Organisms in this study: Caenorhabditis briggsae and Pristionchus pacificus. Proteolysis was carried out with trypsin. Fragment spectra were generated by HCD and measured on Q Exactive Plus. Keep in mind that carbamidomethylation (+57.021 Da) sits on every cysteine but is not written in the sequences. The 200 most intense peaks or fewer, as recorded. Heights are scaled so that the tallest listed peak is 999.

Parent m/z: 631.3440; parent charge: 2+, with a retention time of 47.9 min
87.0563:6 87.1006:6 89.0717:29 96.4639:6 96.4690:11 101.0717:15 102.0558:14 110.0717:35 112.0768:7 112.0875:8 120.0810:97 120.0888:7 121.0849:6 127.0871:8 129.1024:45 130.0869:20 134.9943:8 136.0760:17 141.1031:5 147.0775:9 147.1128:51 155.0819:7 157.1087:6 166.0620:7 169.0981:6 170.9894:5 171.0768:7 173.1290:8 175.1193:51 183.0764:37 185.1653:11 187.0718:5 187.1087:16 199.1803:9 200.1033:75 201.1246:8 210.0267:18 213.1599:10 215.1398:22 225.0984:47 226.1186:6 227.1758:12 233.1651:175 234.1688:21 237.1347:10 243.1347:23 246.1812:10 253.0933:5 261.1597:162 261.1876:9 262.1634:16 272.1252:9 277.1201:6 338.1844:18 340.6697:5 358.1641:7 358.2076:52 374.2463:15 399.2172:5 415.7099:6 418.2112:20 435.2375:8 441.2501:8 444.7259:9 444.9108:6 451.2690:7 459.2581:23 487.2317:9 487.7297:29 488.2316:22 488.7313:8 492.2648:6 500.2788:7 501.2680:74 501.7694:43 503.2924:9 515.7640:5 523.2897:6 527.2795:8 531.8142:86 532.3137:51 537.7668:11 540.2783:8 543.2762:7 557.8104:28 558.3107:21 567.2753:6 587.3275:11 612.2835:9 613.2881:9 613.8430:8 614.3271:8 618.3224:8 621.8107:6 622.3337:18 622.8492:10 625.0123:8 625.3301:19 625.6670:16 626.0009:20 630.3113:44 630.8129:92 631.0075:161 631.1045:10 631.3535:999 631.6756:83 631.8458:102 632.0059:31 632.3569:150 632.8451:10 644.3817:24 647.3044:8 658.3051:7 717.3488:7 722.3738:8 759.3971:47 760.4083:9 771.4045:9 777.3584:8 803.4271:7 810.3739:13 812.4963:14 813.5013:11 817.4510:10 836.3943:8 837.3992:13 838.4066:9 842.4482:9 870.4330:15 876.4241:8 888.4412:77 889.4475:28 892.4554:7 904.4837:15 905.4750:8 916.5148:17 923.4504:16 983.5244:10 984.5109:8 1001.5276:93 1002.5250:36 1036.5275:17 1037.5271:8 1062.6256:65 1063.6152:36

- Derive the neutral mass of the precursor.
  Mass (neutral) 1260.673 Da, computed as (m/z − 1.00728) × 2.

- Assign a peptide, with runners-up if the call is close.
  - FLLEDGKTPNK	99%

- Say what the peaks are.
  233.1651 -> a2, 261.1597 -> b2, 120.0810 -> imm. F, 1001.5276 -> b9, 888.4412 -> y8, 501.2680 -> b9²⁺, 358.2076 -> y3, 147.1128 -> y1, 759.3971 -> y7, 129.1024 -> y1-H2O, 501.7694 -> b9²⁺ isotope, 1002.5250 -> b9 isotope, 557.8104 -> y10²⁺, 889.4475 -> y8 isotope, 644.3817 -> y6, 243.1347 -> int. LE, 459.2581 -> y4, 215.1398 -> int. LE-CO, 234.1688 -> a2 isotope, 558.3107 -> y10²⁺ isotope, 130.0869 -> y1-NH3, 622.3337 -> parent-H2O²⁺, 262.1634 -> b2 isotope, 904.4837 -> b8, 374.2463 -> b3, 870.4330 -> y8-H2O, 102.0558 -> imm. E, 227.1758 -> int. LL, 983.5244 -> b9-H2O, 199.1803 -> int. LL-CO, 444.7259 -> y8²⁺, 503.2924 -> b4, 441.2501 -> y4-H2O, 618.3224 -> b5, 984.5109 -> b9-NH3, 803.4271 -> b7, 358.1641 -> int. LED, 87.0563 -> imm. N, 492.2648 -> b9-H2O²⁺, 121.0849 -> imm. F isotope

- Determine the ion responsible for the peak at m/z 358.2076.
  m/z 358.2076, ion y3, the last 3 residues (PNK), charge 1+.

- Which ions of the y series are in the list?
  y1, y3, y4, y6, y7, y8 and y10.

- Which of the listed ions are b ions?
  b2, b3, b4, b5, b7, b8 and b9.

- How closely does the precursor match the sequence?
  The deviation from the calculated m/z of 631.3430 is +1.6 ppm.